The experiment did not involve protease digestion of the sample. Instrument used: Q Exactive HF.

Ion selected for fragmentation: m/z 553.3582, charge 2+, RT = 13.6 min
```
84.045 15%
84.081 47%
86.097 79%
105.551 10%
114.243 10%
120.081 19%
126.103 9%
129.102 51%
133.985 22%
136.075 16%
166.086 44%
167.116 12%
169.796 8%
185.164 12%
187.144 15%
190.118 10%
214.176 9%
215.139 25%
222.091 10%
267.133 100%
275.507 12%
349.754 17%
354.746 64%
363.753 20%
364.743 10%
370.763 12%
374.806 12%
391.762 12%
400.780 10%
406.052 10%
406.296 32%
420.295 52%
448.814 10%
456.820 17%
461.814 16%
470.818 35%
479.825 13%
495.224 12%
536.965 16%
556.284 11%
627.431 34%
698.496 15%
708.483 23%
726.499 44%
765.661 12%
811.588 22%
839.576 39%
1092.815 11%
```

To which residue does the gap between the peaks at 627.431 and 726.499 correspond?
They sit 99.068 apart, and that matches valine (V) (residue mass 99.068).

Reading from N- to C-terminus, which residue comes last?
The residue is phenylalanine (F).

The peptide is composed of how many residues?
A total of 9 residues.

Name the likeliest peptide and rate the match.
KRTLKVLTF, probability 98%

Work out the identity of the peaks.
84.08 K-NH3 immonium | 86.10 L/I immonium | 120.08 F immonium | 166.09 y1 | 187.14 TL-CO internal | 215.14 TL internal | 267.13 y2 | 354.75 b6-H2O^2 | 363.75 b6^2 | 420.30 b7^2 | 461.81 b8-H2O^2 | 470.82 b8^2 | 627.43 b5 | 708.48 b6-H2O | 726.50 b6 | 811.59 a7 | 839.58 b7

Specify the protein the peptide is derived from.
CMP-N-acetylneuraminate-beta-galactosamide-alpha-2,3-sialyltransferase 1 (ST3GAL1, Q11201), residues 6 to 14.